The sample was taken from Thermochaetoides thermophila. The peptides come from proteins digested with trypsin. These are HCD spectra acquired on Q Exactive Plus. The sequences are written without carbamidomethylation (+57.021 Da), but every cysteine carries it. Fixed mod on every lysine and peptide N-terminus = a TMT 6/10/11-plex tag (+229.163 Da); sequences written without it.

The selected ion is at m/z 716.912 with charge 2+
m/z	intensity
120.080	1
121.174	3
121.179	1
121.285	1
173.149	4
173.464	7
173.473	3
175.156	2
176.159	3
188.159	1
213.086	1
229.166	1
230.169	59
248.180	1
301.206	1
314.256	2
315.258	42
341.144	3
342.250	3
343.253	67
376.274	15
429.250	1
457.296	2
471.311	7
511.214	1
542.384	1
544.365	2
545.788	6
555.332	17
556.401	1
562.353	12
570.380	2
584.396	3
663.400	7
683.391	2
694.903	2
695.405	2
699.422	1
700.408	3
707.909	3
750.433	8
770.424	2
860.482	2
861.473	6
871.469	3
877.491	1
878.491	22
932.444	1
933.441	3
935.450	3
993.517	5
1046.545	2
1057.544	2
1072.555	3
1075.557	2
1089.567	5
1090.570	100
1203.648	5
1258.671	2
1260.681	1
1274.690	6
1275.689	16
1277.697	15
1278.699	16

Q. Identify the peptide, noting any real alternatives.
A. IPDQSTWK (confidence 99%)

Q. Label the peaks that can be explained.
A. 213.086 is int. PD, 230.169 is whole tag, 315.258 is a1, 341.144 is int. PDQ, 343.253 is b1, 376.274 is y1, 545.788 is y7(2+), 555.332 is b3, 562.353 is y2, 663.400 is y3, 683.391 is b4, 707.909 is precursor-H2O(2+), 750.433 is y4, 770.424 is b5, 860.482 is y5-H2O, 871.469 is b6, 878.491 is y5, 993.517 is y6, 1057.544 is b7, 1072.555 is y7-H2O, 1090.570 is y7

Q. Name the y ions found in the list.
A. y1, y2, y3, y4, y5, y6 and y7.

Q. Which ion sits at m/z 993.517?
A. Identity of m/z 993.517: y6 - the last 6 residues (DQSTWK), charge 1+.

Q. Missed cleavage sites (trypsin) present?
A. There are none.